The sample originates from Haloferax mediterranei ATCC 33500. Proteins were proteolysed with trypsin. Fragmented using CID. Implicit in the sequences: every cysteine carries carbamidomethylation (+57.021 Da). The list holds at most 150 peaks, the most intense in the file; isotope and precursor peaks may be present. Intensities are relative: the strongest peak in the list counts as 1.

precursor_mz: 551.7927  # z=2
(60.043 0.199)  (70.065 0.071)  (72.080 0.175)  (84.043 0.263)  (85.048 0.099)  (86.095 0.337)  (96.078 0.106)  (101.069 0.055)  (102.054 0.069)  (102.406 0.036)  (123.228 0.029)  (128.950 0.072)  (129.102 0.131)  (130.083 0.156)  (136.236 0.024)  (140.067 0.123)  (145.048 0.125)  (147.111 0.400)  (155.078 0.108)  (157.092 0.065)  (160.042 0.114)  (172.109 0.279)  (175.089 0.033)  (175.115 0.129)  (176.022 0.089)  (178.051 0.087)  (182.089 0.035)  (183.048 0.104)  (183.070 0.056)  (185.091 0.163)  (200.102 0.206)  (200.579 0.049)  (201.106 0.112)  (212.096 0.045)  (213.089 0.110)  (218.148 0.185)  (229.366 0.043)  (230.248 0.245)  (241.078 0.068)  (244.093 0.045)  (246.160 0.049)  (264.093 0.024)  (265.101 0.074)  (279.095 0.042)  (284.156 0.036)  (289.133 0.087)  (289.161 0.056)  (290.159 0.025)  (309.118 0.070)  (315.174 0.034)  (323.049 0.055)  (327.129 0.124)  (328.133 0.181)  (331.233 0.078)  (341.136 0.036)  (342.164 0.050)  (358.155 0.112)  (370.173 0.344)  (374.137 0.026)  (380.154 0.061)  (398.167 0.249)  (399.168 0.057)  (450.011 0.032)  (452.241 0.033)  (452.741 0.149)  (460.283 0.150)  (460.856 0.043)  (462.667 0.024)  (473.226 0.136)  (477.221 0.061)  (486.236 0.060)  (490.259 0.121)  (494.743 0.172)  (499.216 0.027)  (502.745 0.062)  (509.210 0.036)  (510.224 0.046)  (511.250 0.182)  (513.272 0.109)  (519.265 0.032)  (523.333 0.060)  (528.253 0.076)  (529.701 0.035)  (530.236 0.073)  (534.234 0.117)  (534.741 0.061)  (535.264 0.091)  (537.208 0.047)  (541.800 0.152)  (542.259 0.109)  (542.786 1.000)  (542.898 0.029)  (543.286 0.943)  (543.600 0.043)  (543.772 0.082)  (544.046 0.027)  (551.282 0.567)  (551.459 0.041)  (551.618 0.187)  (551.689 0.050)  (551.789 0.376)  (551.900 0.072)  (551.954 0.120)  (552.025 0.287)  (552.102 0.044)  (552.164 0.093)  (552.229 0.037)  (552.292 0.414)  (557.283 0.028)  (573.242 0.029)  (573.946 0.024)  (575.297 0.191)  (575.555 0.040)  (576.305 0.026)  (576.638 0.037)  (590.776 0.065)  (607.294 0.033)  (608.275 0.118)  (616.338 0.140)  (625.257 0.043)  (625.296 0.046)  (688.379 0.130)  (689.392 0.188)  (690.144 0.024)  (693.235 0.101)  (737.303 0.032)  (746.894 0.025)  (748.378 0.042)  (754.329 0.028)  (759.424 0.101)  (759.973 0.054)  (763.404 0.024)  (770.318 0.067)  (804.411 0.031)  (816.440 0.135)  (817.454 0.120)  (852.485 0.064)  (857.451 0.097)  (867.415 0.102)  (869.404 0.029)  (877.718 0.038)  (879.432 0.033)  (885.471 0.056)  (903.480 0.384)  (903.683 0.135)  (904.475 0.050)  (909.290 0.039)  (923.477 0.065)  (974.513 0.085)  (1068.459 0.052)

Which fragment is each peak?
147.111 [y_1]; 218.148 [y_2]; 331.233 [y_3]; 460.283 [y_4]; 575.297 [y_5]; 688.379 [y_6]; 759.424 [y_7]; 816.440 [y_8]; 903.480 [y_9]; 452.241 [y_9 2+]; 974.513 [y_10]; 200.102 [b_2]; 129.102 [y_1-H2O]; 557.283 [y_5-H2O]; 885.471 [y_9-H2O]; 182.089 [b_2-H2O]; 327.129 [b_4-NH3]; 398.167 [b_5-NH3]; 511.250 [b_6-NH3]; 625.296 [b_7-H2O]; 754.329 [b_8-H2O]; 867.415 [b_9-H2O]; 101.069 [a_1]; 172.109 [a_2]; 542.786 [parent-H2O 2+]; 551.789 [parent 2+]; 60.043 [imm. S]; 84.043 [imm. E-H2O]; 86.095 [imm. L/I]; 102.054 [imm. E]; 399.168 [b_5-NH3 isotope]; 543.286 [parent-H2O 2+ isotope]; 576.305 [y_5 isotope]; 904.475 [y_9 isotope]

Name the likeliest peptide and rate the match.
  QASGALDELAK - 0.99